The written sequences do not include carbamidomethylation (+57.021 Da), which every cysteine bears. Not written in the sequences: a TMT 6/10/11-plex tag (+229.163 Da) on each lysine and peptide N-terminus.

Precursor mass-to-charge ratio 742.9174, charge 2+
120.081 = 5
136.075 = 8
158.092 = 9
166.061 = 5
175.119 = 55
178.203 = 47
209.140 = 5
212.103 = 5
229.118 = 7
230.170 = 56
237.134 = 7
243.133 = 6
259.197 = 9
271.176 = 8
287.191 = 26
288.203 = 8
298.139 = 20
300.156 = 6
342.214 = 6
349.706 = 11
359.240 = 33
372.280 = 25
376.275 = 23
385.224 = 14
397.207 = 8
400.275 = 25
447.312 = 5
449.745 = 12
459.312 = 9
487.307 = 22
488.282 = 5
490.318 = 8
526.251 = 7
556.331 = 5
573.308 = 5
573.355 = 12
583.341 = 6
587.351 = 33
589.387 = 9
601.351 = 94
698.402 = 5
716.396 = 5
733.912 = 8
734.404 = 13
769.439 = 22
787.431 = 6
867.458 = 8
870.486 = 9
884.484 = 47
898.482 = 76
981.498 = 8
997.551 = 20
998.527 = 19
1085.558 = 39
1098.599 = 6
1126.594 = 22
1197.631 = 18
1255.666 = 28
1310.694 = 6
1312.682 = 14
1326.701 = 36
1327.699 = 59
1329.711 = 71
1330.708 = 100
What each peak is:
* 601.351 = b4
* 898.482 = b7
* 230.170 = whole tag
* 175.119 = y1
* 884.484 = y8
* 1085.558 = y10
* 587.351 = y5
* 359.240 = y3
* 287.191 = b1
* 400.275 = b2
* 372.280 = a2
* 769.439 = b6
* 1126.594 = b9
* 487.307 = b3
* 997.551 = b8
* 298.139 = PAE internal
* 998.527 = y9
* 1197.631 = b10
* 734.404 = prec-NH3 2+
* 573.355 = a4
* 259.197 = a1
* 158.092 = y1-NH3
* 459.312 = a3
* 870.486 = a7
* 397.207 = PAEV internal
* 271.176 = y2-NH3
* 733.912 = prec-H2O 2+
* 981.498 = y9-NH3
* 288.203 = y2
* 867.458 = y8-NH3
* 229.118 = EV internal
* 526.251 = PAEVE internal
* 583.341 = b4-H2O
* 1098.599 = a9
* 300.156 = AEV internal
* 342.214 = y3-NH3
* 787.431 = y7
* 716.396 = y6
* 488.282 = y4
* 698.402 = b5
* 212.103 = NP internal
Call: GLSNPAEVEALR
Match confidence: secure
Also possible: n/a
Mods: only the fixed ones | Chemical formula: C61[13C]4H110N17[15N]O21 | Precursor error: +0.3 ppm | Bonds covered: 11 of 11 | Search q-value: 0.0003 | From protein: Retinoic acid receptor RXR-alpha (Rxra, P28700) | Location: 387-398 | Species: Mus musculus | Observed mass: 1483.820 Da

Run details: Sample source (organism): Mus musculus. Sample details: run type: fraction series; material: liver; genotype: Hlcs floxed; time: 24 h fasted; tmt mix: eGFP-injected control and iCre-injected Hlcs liver knockout; fraction: 18. The digestion used trypsin. Instrument: Orbitrap Fusion Lumos; fragmentation: HCD.